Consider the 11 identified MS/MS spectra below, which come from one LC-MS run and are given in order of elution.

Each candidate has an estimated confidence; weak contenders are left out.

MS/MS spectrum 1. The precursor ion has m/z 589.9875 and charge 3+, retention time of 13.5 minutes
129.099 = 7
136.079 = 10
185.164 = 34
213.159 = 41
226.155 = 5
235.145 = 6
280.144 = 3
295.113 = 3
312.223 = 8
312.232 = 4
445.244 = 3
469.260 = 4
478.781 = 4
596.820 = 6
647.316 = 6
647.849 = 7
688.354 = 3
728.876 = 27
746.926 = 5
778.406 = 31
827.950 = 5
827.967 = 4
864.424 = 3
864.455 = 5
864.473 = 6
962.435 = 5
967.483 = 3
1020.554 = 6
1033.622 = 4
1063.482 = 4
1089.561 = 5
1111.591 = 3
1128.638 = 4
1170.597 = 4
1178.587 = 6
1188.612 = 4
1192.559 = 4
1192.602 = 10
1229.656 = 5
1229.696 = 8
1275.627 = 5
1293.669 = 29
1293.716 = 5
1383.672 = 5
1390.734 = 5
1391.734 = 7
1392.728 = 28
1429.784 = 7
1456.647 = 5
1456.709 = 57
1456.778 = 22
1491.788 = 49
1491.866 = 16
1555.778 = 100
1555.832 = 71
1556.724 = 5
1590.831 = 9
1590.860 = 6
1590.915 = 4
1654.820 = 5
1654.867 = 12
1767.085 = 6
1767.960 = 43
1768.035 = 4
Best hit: IVVYTGDRTVM[Oxidation]GRIAT - 90%
Identified fragments:
185.164 a2
213.159 b2
312.232 b3
596.820 y11++
647.316 y12++
728.876 y13++
778.406 y14++
827.950 y15++
864.455 y8
1020.554 y9
1192.602 y11
1229.656 y12-CH4SO
1275.627 y12-H2O
1293.669 y12
1392.728 y13-CH4SO
1456.709 y13
1491.788 y14-CH4SO
1555.778 y14
1590.860 y15-CH4SO
1654.867 y15
1767.960 parent

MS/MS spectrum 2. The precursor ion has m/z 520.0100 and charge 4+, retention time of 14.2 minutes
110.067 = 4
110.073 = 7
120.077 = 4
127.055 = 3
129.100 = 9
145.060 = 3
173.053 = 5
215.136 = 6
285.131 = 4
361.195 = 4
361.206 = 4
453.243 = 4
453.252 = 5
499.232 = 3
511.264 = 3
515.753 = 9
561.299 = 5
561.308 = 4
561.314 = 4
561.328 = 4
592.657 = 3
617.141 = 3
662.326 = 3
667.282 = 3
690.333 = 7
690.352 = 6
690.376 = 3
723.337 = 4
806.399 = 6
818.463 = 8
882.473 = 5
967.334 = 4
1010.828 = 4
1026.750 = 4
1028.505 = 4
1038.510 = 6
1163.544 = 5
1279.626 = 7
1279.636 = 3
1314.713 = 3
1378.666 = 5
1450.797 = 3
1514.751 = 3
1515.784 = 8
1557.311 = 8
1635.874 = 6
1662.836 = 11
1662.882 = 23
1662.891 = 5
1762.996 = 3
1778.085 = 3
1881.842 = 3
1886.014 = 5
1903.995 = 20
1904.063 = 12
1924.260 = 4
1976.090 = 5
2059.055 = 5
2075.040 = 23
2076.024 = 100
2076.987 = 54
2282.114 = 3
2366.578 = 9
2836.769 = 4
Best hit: GDEIFHVDM[Oxidation]AKKETVWR - 90%
Identified fragments:
110.073 immonium H
145.060 a2
173.053 b2
361.195 y2
515.753 parent-NH3++++
561.314 y4
592.657 y14+++
690.352 y5
818.463 y6
1279.636 y10
1314.713 y11-CH4SO
1378.666 y11
1515.784 y12
1662.836 y13
2076.987 parent

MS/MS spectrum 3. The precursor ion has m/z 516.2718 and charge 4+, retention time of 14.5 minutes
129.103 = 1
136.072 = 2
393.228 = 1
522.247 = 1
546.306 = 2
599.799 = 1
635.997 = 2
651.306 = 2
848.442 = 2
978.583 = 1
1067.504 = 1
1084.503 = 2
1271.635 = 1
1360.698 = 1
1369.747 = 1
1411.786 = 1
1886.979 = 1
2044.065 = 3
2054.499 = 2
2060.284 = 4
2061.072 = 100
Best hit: RFLERYIYNREEFAR - 90%
Identified fragments:
393.228 y3
522.247 y4
546.306 b4
635.997 y14+++
651.306 y5
848.442 b6-NH3
978.583 b7
1067.504 y8-NH3
1084.503 y8
1360.698 y10
1411.786 b10

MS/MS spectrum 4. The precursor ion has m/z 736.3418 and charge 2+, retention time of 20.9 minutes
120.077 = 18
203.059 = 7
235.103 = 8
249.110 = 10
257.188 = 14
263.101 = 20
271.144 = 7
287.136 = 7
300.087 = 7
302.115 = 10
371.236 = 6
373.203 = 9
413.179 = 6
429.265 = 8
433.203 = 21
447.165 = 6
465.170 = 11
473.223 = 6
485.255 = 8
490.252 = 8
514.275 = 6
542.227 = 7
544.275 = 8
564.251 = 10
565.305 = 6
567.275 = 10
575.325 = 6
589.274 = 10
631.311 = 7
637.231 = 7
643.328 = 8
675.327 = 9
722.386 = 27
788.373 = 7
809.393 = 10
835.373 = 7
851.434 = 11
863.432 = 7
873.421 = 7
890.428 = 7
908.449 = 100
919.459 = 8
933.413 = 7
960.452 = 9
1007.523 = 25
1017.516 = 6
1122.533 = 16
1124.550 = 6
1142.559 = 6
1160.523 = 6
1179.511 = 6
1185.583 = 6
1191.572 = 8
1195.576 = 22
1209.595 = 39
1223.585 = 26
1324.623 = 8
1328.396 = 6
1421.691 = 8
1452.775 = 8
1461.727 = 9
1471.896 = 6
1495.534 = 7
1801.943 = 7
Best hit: FDSDVGEFRAVTE - 99%
Identified fragments:
120.077 a1
235.103 a2
249.110 y2
263.101 b2
447.165 b4-H2O
465.170 b4
490.252 internal GEFR
564.251 b5
575.325 y5
722.386 y6
851.434 y7
890.428 y8-H2O
908.449 y8
1007.523 y9
1122.533 y10
1191.572 y11-H2O
1195.576 a11
1209.595 y11
1223.585 b11
1324.623 b12

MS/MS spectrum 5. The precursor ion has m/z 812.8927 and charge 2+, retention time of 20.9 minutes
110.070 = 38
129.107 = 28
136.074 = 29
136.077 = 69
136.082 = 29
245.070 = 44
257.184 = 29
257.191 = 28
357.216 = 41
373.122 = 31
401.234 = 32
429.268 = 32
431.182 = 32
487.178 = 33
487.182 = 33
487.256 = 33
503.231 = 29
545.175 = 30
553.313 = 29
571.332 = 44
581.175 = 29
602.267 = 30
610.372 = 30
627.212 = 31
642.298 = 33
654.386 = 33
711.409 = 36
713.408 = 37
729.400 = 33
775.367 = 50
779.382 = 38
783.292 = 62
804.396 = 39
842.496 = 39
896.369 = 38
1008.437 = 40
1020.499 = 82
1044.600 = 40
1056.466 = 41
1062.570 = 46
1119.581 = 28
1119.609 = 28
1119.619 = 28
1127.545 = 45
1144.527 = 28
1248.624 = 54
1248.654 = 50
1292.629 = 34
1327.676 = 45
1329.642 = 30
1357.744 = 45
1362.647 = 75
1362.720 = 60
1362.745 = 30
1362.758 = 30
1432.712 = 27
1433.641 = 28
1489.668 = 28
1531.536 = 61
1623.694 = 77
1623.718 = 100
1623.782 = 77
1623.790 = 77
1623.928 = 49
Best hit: KDITLGTLGYGENED - 99%
Identified fragments:
136.077 immonium Y
245.070 y2-H2O
357.216 b3
545.175 y5-H2O
553.313 b5-H2O
571.332 b5
610.372 b6-H2O
711.409 b7-H2O
729.400 b7
783.292 y7
804.396 parent-NH3++
842.496 b8
896.369 y8
1044.600 b10-H2O
1062.570 b10
1119.609 b11
1248.654 b12
1362.720 b13

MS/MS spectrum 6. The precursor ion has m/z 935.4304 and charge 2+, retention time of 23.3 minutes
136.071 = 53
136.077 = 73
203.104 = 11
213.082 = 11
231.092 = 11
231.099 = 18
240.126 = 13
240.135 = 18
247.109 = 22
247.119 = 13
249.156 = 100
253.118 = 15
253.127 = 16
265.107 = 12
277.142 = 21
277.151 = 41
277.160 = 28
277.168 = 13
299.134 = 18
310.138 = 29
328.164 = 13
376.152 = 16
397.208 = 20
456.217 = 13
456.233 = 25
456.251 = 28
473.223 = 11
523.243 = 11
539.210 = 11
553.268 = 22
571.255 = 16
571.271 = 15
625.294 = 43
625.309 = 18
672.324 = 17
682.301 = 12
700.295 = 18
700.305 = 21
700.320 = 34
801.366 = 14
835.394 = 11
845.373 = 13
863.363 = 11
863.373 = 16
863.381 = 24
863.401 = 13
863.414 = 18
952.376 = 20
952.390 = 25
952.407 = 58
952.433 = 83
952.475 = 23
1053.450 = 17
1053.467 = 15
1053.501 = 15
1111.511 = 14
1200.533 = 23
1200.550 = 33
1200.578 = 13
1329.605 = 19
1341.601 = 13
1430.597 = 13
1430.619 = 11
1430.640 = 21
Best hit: LYYTEFTPTEKDEYA - 99%
Identified fragments:
136.077 immonium Y
249.156 a2
253.118 y2
277.151 b2
456.251 internal PTEK
523.243 b4-H2O
571.271 internal PTEKD
625.294 y5
700.320 internal PTEKDE
952.433 y8
1053.467 y9
1200.550 y10
1329.605 y11
1430.640 y12

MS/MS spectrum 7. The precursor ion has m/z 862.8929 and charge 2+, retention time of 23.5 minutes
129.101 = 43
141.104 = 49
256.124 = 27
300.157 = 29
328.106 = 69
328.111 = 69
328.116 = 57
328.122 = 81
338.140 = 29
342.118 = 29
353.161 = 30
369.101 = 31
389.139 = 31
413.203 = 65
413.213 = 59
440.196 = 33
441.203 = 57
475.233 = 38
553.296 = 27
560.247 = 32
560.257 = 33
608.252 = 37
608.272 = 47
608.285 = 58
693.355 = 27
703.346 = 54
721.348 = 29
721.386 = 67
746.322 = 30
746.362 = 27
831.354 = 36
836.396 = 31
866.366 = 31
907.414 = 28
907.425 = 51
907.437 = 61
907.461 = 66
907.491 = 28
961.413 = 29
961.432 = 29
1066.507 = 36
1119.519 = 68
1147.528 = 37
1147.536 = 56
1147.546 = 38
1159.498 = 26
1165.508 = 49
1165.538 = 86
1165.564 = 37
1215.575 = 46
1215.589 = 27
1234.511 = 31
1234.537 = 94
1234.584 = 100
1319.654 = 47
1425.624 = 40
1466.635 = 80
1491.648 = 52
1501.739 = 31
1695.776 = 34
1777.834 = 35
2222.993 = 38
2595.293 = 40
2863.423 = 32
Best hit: EEPASSGAHIWPDDIT - 90%
Identified fragments:
338.140 b3-H2O
560.257 y5
746.322 y6
866.366 b9
961.432 b10-H2O
1147.528 b11-H2O
1165.538 b11
1466.635 y14

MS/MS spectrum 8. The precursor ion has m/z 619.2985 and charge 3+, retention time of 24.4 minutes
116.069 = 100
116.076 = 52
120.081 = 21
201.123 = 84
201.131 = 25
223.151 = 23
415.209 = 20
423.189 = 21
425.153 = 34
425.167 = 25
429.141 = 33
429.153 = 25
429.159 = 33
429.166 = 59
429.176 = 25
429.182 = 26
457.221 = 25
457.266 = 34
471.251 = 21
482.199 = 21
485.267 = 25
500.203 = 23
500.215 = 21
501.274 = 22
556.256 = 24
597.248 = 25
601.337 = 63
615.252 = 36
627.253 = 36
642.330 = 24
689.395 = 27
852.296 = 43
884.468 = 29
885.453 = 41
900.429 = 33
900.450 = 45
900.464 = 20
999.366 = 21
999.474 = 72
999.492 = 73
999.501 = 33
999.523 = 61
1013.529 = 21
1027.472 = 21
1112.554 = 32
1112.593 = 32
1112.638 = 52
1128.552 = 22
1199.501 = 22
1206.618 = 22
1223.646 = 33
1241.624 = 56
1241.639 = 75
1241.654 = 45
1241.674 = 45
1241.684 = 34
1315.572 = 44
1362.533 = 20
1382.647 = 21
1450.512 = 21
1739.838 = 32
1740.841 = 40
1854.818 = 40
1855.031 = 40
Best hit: DLEIDKEGVIEPDTDAP - 90%
Identified fragments:
116.069 y1
201.123 a2
429.159 internal PDTD
471.251 b4
500.203 y5-H2O
597.248 y6-H2O
615.252 y6
900.429 b8
999.501 b9
1112.593 b10
1223.646 b11-H2O
1241.624 b11
1740.841 b16

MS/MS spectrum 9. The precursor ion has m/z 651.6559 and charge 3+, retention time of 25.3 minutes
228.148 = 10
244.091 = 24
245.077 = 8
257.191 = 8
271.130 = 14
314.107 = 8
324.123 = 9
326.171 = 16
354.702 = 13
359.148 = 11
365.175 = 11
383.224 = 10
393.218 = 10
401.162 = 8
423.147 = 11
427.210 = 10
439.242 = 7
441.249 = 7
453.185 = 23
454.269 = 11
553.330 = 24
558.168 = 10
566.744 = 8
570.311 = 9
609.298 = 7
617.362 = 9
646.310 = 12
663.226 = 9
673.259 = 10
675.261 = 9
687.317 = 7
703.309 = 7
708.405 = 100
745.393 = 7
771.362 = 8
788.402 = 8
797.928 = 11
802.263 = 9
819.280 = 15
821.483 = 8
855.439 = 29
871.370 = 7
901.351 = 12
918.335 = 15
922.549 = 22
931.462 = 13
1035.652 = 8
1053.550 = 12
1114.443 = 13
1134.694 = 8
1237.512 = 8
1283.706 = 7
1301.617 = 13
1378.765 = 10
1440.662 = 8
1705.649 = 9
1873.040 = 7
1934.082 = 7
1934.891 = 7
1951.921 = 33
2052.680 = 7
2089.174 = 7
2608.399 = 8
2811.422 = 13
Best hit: DQDSEDEVLTIPEVKVH - 99%
Identified fragments:
244.091 b2
326.171 internal PEV
354.702 y6++
454.269 internal PEVK
553.330 internal PEVKV
558.168 b5-NH3
708.405 y6
745.393 y13-H2O++
797.928 y14++
802.263 b7-NH3
819.280 b7
821.483 y7
855.439 y15++
918.335 b8
922.549 y8
1035.652 y9
1114.443 b10-H2O
1134.694 y10
1378.765 y12

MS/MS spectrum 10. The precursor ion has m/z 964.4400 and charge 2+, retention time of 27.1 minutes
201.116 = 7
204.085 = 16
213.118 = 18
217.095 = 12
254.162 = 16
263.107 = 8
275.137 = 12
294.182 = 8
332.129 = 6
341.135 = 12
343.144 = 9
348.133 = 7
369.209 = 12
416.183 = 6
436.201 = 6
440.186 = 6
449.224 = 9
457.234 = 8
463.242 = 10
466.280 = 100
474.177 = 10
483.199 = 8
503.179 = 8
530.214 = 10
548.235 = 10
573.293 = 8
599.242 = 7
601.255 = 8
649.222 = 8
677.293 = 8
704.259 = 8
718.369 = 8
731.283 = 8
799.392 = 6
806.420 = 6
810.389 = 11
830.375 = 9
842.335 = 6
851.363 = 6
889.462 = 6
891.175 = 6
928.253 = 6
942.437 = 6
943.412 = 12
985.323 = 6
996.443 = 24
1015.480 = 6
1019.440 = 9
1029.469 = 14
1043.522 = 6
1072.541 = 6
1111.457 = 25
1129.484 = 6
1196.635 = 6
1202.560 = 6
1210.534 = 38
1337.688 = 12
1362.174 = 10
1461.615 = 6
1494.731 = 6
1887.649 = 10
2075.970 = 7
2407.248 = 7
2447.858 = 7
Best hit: FDLGDAVVDGENDDPRPP - 90%
Identified fragments:
213.118 y2
263.107 b2
466.280 y4
530.214 b5-H2O
548.235 b5
601.255 b6-H2O
718.369 b7
799.392 b8-H2O
810.389 y7
996.443 y9
1111.457 y10
1210.534 y11

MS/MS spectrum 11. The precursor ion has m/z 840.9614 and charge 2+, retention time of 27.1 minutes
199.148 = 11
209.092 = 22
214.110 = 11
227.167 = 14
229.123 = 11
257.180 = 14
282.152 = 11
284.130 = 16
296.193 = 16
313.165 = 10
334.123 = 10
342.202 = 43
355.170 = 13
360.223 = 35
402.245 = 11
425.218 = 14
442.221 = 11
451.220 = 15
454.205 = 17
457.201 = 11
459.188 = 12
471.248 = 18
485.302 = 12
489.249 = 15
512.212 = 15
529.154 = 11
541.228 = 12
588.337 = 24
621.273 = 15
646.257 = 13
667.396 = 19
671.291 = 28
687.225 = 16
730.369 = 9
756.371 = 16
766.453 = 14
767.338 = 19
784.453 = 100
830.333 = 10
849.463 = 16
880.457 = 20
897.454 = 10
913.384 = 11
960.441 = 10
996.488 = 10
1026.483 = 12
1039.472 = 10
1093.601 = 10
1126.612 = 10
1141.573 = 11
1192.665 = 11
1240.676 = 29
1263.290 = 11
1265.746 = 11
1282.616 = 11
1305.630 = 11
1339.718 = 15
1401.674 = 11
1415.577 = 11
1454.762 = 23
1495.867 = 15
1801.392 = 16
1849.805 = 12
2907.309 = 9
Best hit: ILDVNDNIPVVENKV - 99%
Identified fragments:
199.148 internal VV
227.167 b2
296.193 internal PVV
342.202 b3
360.223 y3
457.201 internal NDNI
471.248 y4-H2O
489.249 y4
588.337 y5
766.453 y7-H2O
767.338 b7-NH3
784.453 y7
880.457 b8-NH3
897.454 b8
1093.601 b10
1126.612 y10
1192.665 b11
1240.676 y11
1339.718 y12
1454.762 y13

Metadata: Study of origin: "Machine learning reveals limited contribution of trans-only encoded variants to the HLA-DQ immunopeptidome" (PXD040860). The sample comes from Homo sapiens. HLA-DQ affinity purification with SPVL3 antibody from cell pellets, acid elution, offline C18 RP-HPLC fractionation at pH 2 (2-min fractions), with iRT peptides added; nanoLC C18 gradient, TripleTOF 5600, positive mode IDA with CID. Recorded for this sample: run type: fraction series; strain: IHW09031; material: HLA-homozygous B lymphoblastoid cells; medium: RPMI with 15% fetal bovine serum and sodium pyruvate; extract: HLA-DQ-bound peptides (SPVL3 antibody affinity eluate); fraction: RP-HPLC fraction 21. No protease was added before measurement. Instrument | TripleTOF 5600.